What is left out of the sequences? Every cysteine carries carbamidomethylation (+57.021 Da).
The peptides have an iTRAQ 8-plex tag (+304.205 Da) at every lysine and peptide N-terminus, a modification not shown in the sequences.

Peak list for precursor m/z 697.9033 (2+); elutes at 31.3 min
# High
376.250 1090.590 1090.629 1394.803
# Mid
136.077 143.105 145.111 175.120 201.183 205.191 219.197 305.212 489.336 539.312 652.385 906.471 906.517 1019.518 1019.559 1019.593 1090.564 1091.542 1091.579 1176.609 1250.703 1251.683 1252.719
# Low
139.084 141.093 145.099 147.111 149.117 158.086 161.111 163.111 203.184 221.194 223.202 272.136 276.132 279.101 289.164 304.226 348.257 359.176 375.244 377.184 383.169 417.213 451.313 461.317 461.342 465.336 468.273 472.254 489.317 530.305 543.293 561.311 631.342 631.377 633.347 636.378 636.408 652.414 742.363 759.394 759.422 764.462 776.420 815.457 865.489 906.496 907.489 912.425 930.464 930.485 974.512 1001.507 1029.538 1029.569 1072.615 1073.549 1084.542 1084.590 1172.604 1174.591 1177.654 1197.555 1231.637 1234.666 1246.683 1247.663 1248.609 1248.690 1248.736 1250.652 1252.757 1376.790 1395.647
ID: AIFQTIQNR, 99%
Modified residues: only the fixed ones
Molecular formula: C55[13C]7H103N18[15N]O17
Organism: Felis catus
Observed mass: 1393.792 Da
Residues whose order the peaks leave open: none
Ion assignments:
  175.120 y1
  289.164 y2
  417.213 y3
  530.305 y4
  631.342 y5
  759.422 y6
  906.471 y7
  1019.559 y8
  376.250 b1
  489.336 b2
  636.408 b3
  764.462 b4
  272.136 y2-NH3
  348.257 a1
  461.342 a2
  1394.803 precursor
  305.212 tag ion

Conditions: Organism: Felis catus. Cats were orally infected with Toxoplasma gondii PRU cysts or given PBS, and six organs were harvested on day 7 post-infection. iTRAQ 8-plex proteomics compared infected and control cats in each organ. Recorded for this sample: time: 7 days post-infection. Protease for the digest: trypsin. Acquired on TripleTOF 5600.